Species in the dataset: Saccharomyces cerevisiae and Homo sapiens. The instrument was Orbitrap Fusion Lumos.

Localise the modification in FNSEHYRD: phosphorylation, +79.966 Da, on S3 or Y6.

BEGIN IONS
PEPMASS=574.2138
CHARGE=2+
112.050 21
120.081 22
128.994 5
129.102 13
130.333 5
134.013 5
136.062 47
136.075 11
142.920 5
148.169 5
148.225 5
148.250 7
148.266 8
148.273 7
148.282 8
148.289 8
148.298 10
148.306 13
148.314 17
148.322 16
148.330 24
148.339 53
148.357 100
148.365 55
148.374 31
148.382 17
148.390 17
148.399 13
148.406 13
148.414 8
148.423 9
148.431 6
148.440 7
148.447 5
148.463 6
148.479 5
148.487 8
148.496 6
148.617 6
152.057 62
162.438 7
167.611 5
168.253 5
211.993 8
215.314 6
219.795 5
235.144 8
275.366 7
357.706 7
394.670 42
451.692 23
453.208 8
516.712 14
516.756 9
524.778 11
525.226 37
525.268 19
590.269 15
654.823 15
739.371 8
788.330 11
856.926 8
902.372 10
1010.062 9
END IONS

The location is S3: FNS(+79.97)EHYRD. The assignment to S3 agrees with y3 at 453.208 and y4 at 590.269, while the assignment to Y6 does not.

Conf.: 0.99
Peak annotations: 120.081 imm. F; 136.075 imm. Y; 394.670 y6-H3PO4 2+; 451.692 y7-H3PO4 2+; 453.208 y3; 525.226 prec-H3PO4 2+; 590.269 y4; 788.330 y6-H3PO4; 902.372 y7-H3PO4